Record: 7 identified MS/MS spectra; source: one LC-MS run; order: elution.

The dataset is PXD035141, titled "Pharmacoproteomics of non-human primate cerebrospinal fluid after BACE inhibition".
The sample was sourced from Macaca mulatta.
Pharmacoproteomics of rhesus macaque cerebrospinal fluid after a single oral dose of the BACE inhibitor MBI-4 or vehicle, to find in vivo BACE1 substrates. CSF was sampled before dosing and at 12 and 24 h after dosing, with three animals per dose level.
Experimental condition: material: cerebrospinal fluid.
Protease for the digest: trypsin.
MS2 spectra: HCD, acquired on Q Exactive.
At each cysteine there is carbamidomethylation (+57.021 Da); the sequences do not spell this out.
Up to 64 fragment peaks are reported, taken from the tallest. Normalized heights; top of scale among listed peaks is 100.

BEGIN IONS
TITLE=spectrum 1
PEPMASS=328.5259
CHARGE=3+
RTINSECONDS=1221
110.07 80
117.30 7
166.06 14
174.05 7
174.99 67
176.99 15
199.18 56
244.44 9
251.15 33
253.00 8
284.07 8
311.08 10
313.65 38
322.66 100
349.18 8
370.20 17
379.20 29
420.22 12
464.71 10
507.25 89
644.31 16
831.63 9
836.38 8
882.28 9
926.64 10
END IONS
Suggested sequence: LLIHSASSR, very strong, 99%
Ion assignments: y3 349.18, y4 420.22, y5 507.25, y6 644.31, y6++ 322.66, y7++ 379.20, y6-H2O++ 313.65, y7-H2O++ 370.20, a2 199.18, internal IH 251.15, imm(H) 110.07

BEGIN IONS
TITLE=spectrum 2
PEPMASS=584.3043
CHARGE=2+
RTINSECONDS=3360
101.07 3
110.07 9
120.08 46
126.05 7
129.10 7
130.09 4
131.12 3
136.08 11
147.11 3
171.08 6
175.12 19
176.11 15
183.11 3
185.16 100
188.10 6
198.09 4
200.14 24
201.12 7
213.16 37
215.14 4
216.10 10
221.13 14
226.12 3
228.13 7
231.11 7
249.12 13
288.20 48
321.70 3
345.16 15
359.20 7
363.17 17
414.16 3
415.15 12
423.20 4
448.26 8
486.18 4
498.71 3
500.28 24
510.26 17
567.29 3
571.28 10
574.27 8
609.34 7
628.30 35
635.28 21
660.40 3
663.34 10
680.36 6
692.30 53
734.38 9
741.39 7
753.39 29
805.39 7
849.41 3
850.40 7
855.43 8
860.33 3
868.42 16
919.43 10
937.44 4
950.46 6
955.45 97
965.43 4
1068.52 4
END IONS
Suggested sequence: VLSDGSVYTAR, very strong, 99%
Ion assignments: y1 175.12, y4 510.26, y5 609.34, y7 753.39, y8 868.42, y9 955.45, y10 1068.52, b2 213.16, y8-H2O 850.40, y9-H2O 937.44, a2 185.16, imm(Y) 136.08
Probable second peptide in the scan: FTNIGPDTM(+15.99)R, charge 2, m/z 584.28; its peaks: b2 249.12, b3 363.17, y3 423.20, y5 635.28, y6 692.30, y7 805.39, y8 919.43

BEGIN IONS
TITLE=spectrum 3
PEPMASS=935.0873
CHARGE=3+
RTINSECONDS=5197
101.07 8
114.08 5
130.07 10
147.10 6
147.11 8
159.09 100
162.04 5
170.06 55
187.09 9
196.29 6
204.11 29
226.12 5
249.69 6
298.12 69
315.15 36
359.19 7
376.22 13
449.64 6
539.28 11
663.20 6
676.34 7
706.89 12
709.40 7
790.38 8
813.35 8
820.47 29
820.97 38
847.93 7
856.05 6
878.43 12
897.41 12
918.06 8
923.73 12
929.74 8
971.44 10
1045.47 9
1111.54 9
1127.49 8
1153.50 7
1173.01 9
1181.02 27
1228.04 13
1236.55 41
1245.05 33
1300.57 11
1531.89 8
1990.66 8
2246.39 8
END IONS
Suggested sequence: WQQGNTFSCSVMHEALHNHYTQK, strong, 90%
Ion assignments: y1 147.11, y3 376.22, y4 539.28, y5 676.34, y6 790.38, y16++ 971.44, y20++ 1181.02, y21++ 1245.05, b2 315.15, y3-NH3 359.19, y21-NH3++ 1236.55, y22-NH3++ 1300.57, b2-NH3 298.12, imm(Q) 101.07, imm(W) 159.09

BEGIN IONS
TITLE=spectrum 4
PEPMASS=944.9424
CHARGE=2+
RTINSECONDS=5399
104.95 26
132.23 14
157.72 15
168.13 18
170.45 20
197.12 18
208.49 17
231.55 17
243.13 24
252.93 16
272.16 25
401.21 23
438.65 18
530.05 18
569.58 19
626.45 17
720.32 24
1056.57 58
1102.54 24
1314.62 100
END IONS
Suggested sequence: SALESSPDPATLSEEEAR, strong, 90%
Ion assignments: y6 720.32, y10 1102.54, y12 1314.62, b3 272.16, b4 401.21

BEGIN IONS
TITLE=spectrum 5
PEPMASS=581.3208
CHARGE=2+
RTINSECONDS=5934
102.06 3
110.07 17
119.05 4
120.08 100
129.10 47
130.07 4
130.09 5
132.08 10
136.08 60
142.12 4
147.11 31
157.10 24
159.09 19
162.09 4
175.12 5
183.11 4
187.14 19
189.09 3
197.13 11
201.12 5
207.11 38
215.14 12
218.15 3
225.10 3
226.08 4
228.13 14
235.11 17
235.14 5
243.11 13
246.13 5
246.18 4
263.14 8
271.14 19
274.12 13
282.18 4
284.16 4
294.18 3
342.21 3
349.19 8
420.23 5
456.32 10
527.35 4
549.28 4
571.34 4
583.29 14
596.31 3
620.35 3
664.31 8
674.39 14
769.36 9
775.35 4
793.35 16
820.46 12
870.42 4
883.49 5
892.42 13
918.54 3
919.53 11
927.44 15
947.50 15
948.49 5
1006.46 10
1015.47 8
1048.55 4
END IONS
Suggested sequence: ITSWM(+15.99)APIVK, very strong, 99%
Ion assignments: y1 147.11, y2 246.18, y4 456.32, y5 527.35, y6 674.39, y8 947.50, y9 1048.55, b2 215.14, y1-H2O 129.10, y1-NH3 130.09, b2-H2O 197.13, b3-H2O 284.16, a2 187.14, imm(W) 159.09

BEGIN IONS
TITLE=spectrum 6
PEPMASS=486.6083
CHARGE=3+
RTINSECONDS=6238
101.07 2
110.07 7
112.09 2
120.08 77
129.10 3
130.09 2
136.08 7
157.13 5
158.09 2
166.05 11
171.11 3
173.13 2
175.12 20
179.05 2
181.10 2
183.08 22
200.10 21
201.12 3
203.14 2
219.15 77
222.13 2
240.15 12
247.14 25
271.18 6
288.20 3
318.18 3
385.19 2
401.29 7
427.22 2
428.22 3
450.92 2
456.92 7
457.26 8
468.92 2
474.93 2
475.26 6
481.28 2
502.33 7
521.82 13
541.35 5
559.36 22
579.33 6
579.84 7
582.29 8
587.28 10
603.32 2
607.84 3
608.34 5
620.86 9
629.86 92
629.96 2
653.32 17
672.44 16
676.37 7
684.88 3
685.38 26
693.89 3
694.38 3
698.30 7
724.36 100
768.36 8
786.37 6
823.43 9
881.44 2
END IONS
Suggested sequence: AQTDRVDLGTLLR, very strong, 99%
Ion assignments: y1 175.12, y2 288.20, y3 401.29, y4 502.33, y5 559.36, y6 672.44, y9++ 521.82, y10++ 579.33, y11++ 629.86, y12++ 693.89, b2 200.10, b7 786.37, y1-NH3 158.09, y2-NH3 271.18, y5-H2O 541.35, y11-H2O++ 620.86, y12-H2O++ 684.88, y12-NH3++ 685.38, b2-NH3 183.08, b7-H2O 768.36, b8-H2O 881.44, imm(Q) 101.07, imm(R-NH3) 112.09, y10++ M+1 579.84

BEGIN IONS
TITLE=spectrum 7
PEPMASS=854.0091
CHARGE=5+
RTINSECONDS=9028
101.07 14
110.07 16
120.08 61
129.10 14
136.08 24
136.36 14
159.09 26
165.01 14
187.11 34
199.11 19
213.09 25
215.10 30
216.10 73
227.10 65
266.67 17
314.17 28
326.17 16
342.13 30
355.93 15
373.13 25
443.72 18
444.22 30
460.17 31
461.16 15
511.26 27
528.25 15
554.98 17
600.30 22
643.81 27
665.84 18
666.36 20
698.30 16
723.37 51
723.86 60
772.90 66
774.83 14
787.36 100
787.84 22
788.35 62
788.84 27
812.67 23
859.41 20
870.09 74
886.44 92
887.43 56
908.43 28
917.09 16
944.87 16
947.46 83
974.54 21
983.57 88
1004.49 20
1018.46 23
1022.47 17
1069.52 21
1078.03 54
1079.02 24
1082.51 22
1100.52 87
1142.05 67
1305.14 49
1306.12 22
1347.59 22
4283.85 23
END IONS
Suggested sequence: TPEVTCVVVDVSQEDPEVQFNWYVDGAEVHHAQTKPR, strong, 90%
Ion assignments: y8 974.54, y12++ 665.84, y13++ 723.37, y14++ 772.90, y16++ 947.46, y17++ 1004.49, y18++ 1078.03, y19++ 1142.05, y22+++ 870.09, y23+++ 908.43, b2 199.11, b7 787.36, b8 886.44, b10 1100.52, y18-NH3++ 1069.52, b10-H2O 1082.51, internal VS 187.11, internal DP 213.09, internal VD 215.10, internal SQ 216.10, internal PE 227.10, internal VVD 314.17, internal PEV 326.17, internal EDP 342.13, internal QED 373.13, internal SQED 460.17, imm(Q) 101.07, imm(H) 110.07, imm(F) 120.08, imm(Y) 136.08, imm(W) 159.09, y13++ M+1 723.86